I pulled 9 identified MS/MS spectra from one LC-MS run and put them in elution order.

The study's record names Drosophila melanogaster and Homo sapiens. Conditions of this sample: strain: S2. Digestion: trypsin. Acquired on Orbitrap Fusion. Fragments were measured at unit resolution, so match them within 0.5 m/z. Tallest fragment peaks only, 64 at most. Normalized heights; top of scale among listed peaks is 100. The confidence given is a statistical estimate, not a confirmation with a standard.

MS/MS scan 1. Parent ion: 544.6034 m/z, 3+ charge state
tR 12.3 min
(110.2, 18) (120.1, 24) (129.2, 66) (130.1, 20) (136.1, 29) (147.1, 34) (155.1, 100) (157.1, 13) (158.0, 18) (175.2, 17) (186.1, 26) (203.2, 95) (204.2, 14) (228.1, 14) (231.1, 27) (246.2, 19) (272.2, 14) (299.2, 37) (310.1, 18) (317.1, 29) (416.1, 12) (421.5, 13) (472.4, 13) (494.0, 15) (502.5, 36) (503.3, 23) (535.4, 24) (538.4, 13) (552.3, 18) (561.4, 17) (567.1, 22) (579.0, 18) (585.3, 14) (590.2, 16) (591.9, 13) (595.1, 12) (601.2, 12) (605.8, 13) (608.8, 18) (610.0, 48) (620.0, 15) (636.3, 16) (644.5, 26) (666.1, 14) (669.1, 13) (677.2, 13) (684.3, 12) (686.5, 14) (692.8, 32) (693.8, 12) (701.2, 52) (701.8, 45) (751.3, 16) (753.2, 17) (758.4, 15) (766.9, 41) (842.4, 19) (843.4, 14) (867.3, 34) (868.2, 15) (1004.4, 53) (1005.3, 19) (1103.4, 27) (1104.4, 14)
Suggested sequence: VMNAIVHNNNNTYK
Assignment confidence: confident
Other contenders: none
Fragment assignments:
Y immonium 136.1
y1 147.1
a2 203.2
b2 231.1
y2 310.1
a3 317.1
b4 416.1
y8^2+ 502.5
y9^2+ 552.3
y10^2+ 608.8
y11^2+ 644.5
y12^2+ 701.2
y6 753.2
y13^2+ 766.9
y7 867.3
y7 iso1 868.2
y8 1004.4
y8 iso1 1005.3
y9 1103.4
y9 iso1 1104.4

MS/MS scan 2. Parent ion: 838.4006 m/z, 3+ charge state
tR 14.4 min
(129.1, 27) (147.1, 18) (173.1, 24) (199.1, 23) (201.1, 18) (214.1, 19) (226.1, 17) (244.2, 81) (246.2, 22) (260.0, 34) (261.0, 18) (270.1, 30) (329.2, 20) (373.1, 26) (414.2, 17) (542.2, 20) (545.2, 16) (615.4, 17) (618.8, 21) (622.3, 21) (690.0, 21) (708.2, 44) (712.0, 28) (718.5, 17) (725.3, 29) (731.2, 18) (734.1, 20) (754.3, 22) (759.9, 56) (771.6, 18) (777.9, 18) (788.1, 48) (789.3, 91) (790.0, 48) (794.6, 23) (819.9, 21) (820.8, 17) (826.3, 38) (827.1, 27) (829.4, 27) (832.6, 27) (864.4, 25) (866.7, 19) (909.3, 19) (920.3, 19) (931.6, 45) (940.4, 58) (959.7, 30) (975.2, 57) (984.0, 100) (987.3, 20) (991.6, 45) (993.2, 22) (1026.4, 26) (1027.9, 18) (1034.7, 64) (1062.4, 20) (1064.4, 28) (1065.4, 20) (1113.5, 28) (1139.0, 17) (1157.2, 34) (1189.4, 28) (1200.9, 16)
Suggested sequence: ISSGTTSNNNATETAAEHNAGAGLPK
Assignment confidence: confident
Other contenders: none
Fragment assignments:
y1-H2O 129.1
y1 147.1
a2 or b4^2+ 173.1
b2 201.1
y2-H2O 226.1
y2 244.2
a3 260.0
b3-H2O 270.1
y4 414.2
y6 542.2
y13^2+ 618.8
b14^2+ 690.0
y15^2+ 734.1
y17^2+ 826.3
precursor-H2O^3+ 832.6
y9 864.4
y19^2+ 940.4
y20^2+ 984.0
y21^2+ 1034.7
y11 1064.4
y11 iso1 1065.4
y23^2+ 1113.5
y24^2+ 1157.2
y25^2+ 1200.9

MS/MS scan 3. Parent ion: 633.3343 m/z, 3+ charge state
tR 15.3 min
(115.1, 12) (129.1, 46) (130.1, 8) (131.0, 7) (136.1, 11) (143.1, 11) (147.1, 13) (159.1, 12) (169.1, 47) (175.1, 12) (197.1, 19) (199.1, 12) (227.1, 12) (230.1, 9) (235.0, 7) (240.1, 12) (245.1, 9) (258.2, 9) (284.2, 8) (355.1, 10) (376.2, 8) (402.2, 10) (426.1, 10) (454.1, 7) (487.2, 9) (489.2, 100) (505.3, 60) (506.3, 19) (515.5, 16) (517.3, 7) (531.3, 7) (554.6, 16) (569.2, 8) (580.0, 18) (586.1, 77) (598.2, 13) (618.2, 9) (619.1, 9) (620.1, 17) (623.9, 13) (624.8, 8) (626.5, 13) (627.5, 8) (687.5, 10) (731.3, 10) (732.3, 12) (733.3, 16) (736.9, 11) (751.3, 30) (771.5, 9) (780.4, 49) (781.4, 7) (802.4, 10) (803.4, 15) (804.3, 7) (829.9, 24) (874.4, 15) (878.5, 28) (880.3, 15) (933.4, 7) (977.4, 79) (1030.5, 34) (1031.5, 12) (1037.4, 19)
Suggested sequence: AAPVSNAEKPTVLDPSSSK
Assignment confidence: confident
Other contenders: none
Fragment assignments:
a2 115.1
y1-H2O 129.1
b2 143.1
y1 147.1
b3 240.1
b5 426.1
y5-H2O 487.2
y5 505.3
y5 iso1 506.3
y11^2+ 580.0
y17^3+ 586.1
y6 620.1
y7 733.3
y14^2+ or b15-H2O^2+ 736.9
y15-H2O^2+ 771.5
y15^2+ 780.4
y16^2+ 829.9
y17^2+ 878.5
y9 933.4
y10 1030.5
y10 iso1 1031.5

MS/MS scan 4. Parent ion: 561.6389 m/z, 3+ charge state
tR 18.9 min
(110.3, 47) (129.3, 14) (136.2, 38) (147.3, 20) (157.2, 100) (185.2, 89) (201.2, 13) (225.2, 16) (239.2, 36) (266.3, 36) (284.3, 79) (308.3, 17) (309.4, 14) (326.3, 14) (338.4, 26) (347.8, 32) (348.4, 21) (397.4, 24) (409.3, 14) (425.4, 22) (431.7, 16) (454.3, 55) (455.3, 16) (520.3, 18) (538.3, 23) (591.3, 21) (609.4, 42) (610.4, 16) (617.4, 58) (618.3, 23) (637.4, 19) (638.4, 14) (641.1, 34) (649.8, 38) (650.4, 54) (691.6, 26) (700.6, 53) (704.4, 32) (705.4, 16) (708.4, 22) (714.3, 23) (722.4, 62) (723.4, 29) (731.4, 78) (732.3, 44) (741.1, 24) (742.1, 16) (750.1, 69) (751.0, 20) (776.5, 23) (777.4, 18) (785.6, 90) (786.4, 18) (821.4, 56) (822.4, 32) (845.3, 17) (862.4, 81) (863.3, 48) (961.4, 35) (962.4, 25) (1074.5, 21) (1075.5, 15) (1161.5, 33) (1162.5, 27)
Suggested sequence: LAVTHSLVMNYGLHK
Assignment confidence: confident
Other contenders: none
Fragment assignments:
H immonium 110.3
Y immonium 136.2
y1 147.3
a2 157.2
b2 185.2
y2-H2O or b3-H2O 266.3
y2 or b3 284.3
y3 397.4
y7^2+ 431.7
y4 454.3
y4 iso1 455.3
b6-H2O 591.3
b6 609.4
b6 iso1 610.4
y5 617.4
y5 iso1 618.3
y11^2+ 649.8
b13-H2O^2+ or y12-H2O^2+ 691.6
y12^2+ or b13^2+ 700.6
y6-NH3 714.3
b7 722.4
b7 iso1 723.4
y6 731.4
y6 iso1 732.3
y13-H2O^2+ 741.1
y13^2+ 750.1
y14-H2O^2+ 776.5
y14^2+ 785.6
b8 821.4
b8 iso1 822.4
y7 862.4
y7 iso1 863.3
y8 961.4
y8 iso1 962.4
y9 1074.5
y9 iso1 1075.5
y10 1161.5
y10 iso1 1162.5

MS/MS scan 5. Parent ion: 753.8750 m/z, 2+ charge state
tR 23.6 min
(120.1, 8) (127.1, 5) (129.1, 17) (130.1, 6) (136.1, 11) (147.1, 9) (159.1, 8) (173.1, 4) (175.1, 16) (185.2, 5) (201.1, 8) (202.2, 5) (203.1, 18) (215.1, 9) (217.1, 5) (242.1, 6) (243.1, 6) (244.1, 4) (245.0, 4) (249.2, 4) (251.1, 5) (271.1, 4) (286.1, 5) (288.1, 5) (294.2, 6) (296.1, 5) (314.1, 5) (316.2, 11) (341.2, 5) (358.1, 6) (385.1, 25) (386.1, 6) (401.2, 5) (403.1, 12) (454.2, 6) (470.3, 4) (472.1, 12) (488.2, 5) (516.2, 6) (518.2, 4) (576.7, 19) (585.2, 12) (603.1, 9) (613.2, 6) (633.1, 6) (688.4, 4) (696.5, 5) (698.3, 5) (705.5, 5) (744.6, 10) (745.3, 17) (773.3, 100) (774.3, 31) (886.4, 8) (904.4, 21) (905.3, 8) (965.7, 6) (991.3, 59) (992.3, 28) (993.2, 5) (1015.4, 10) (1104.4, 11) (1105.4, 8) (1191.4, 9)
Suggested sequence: AMLSISMPSASQAGR
Assignment confidence: confident
Other contenders: none
Fragment assignments:
y1 or a2 175.1
b2-H2O 185.2
b2 203.1
y2-NH3 215.1
y3-NH3 286.1
a3 288.1
b3 316.2
b4-H2O 385.1
b4-H2O iso1 386.1
b4 403.1
a5 488.2
b5 516.2
y5 518.2
b6-H2O 585.2
b6 603.1
precursor-H2O^2+ 744.6
y8 773.3
y8 iso1 774.3
y9-H2O 886.4
y9 904.4
y9 iso1 905.3
y10 991.3
y10 iso1 992.3
y11 1104.4
y11 iso1 1105.4
y12 1191.4

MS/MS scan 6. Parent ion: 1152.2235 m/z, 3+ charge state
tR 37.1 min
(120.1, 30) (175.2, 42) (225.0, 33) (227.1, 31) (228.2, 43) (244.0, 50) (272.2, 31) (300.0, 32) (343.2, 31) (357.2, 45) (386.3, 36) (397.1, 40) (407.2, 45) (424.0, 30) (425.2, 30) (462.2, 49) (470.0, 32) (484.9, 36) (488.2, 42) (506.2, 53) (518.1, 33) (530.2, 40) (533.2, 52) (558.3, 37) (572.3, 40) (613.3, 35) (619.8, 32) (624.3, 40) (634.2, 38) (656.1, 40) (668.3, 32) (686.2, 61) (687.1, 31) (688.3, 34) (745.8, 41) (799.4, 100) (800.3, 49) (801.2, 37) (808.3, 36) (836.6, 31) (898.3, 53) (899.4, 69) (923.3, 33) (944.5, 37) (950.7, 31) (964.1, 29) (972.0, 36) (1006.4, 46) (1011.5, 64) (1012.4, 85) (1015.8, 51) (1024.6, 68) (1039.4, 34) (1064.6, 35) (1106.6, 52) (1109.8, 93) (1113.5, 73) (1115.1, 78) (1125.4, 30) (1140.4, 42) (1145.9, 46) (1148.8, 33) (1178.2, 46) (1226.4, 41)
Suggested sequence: SHSIFNIVLNLTDLSSDDGLSSDTDSSTASSLR
Assignment confidence: confident
Other contenders: none
Fragment assignments:
F immonium 120.1
y1 175.2
b2 225.0
b4 425.2
y4 462.2
b9^2+ 506.2
y5 533.2
b5 572.3
y6 634.2
b6 686.2
b6 iso1 687.1
b7 799.4
b7 iso1 800.3
y8 808.3
b8 898.3
y9 923.3
y19^2+ 944.5
b9 1011.5
y10 1024.6
b21^2+ 1115.1
y12 1226.4

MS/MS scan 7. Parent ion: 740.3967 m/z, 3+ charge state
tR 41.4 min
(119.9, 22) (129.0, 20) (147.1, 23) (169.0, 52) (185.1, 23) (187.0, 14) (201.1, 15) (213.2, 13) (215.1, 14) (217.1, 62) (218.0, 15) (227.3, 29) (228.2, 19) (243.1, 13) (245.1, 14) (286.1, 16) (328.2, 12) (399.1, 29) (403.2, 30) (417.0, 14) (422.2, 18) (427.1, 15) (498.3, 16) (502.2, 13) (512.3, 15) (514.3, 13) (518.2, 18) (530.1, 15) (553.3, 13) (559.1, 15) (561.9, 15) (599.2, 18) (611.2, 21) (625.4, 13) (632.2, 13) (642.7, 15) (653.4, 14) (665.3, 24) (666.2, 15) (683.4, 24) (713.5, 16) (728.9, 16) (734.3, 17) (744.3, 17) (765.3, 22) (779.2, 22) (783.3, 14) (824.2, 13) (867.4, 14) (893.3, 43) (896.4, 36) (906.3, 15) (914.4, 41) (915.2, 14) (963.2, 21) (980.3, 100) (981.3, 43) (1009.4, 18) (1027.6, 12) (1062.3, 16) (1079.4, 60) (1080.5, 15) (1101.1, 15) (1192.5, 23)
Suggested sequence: LMTALVDVALLVSNNFDNAAK
Assignment confidence: confident
Other contenders: none
Fragment assignments:
F immonium 119.9
y1-H2O 129.0
y1 147.1
y2-NH3 201.1
a2 217.1
b2 245.1
b4-H2O 399.1
y4 403.2
b4 417.0
a5 502.2
b10^2+ 514.3
y5 518.2
b5 530.1
b11-H2O^2+ 561.9
b6-H2O or b12-H2O^2+ 611.2
y12^2+ 653.4
y6 665.3
b7 744.3
y7 779.2
y8 893.3
b9-H2O 896.4
b9 914.4
y9 980.3
y9 iso1 981.3
b10 1027.6
y10 1079.4
y10 iso1 1080.5
y11 1192.5

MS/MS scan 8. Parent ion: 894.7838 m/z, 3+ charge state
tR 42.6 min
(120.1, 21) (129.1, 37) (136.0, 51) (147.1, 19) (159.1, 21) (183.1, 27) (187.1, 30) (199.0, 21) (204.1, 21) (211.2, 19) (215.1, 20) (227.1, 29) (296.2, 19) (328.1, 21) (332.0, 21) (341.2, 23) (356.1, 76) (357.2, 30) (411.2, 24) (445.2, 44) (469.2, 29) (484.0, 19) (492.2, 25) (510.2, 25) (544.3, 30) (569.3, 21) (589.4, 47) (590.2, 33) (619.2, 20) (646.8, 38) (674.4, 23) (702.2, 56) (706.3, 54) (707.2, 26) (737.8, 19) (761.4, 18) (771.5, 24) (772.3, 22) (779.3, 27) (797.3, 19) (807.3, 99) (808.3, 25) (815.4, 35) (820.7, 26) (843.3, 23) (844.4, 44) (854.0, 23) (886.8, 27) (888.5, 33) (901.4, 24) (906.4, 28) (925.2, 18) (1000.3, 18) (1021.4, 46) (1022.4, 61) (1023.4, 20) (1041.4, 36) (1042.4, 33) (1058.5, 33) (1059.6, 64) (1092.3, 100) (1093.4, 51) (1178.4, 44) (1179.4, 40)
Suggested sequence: LDGSSEIIYEALISVADVTSDQSAAK
Assignment confidence: fairly confident
Other contenders: none
Fragment assignments:
y1-H2O 129.1
Y immonium 136.0
y1 147.1
y6 619.2
b7 702.2
y7 706.3
y7 iso1 707.2
b8-H2O 797.3
y8 807.3
y8 iso1 808.3
b8 815.4
y9 906.4
y10 1021.4
y11 1092.3
y11 iso1 1093.4
b11 1178.4
b11 iso1 1179.4

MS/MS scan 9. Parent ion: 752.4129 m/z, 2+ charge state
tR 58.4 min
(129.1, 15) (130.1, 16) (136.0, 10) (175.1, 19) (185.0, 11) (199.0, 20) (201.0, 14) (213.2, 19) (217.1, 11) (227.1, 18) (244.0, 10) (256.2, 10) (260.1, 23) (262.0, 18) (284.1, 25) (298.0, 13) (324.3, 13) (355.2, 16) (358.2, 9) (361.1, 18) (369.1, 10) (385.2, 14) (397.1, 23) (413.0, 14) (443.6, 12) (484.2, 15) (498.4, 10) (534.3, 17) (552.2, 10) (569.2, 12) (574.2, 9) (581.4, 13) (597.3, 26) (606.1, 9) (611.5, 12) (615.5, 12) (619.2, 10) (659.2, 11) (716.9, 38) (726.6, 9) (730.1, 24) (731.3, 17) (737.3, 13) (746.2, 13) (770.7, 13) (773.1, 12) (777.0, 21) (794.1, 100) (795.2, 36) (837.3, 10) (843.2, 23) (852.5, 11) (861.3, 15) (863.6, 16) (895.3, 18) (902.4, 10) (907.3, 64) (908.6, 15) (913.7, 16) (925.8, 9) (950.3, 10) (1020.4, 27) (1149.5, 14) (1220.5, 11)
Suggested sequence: VLAAELLGGM[+15.9949]TAVSR
Assignment confidence: confident
Other contenders: none
Fragment assignments:
y1 175.1
a2 185.0
y2 262.0
b3 284.1
b4 355.2
y3 361.1
y7^2+ 369.1
b5 484.2
a6 569.2
b6 597.3
y7 737.3
y8 794.1
y8 iso1 795.2
y9 907.3
y10 1020.4
y11 1149.5
y12 1220.5